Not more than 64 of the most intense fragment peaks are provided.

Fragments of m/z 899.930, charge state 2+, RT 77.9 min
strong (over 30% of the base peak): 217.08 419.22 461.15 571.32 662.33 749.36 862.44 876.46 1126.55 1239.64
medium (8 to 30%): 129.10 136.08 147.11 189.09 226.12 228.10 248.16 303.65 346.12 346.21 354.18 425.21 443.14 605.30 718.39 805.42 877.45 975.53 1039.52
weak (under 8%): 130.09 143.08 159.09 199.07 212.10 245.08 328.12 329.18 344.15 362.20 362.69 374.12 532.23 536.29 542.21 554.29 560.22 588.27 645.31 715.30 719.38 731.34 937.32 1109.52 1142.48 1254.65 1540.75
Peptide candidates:
#1 SEEDVLSYASFPQQAK | almost certain
Modified residues: none | Elemental formula: C79H119N19O29 | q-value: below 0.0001 | Protein match: Oxaloacetate decarboxylase subunit alpha (IGS65_003125, A0AAX1K426) | Location: 423-438 | Species: Streptococcus mutans
Peak annotations: 147.11 -> y1, 346.21 -> y3, 571.32 -> y5, 718.39 -> y6, 805.42 -> y7, 876.46 -> y8, 1039.52 -> y9, 1126.55 -> y10, 1239.64 -> y11, 217.08 -> b2, 346.12 -> b3, 461.15 -> b4, 560.22 -> b5, 129.10 -> y1-H2O, 130.09 -> y1-NH3, 329.18 -> y3-NH3, 554.29 -> y5-NH3, 1109.52 -> y10-NH3, 199.07 -> b2-H2O, 328.12 -> b3-H2O, 443.14 -> b4-H2O, 542.21 -> b5-H2O, 189.09 -> a2, 532.23 -> a5, 226.12 -> internal PQ, 245.08 -> internal ED, 344.15 -> internal EDV, 354.18 -> internal PQQ, 425.21 -> internal PQQA, 136.08 -> imm. Y

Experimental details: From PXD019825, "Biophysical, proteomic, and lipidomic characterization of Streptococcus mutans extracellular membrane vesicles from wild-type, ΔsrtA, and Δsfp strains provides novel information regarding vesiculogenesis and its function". Sample organism: Streptococcus mutans serotype C. The sample: material: cytoplasmic membrane; medium: Terleckyj defined medium; genotype: srtA deletion. Digest: trypsin. Instrument: Q Exactive HF.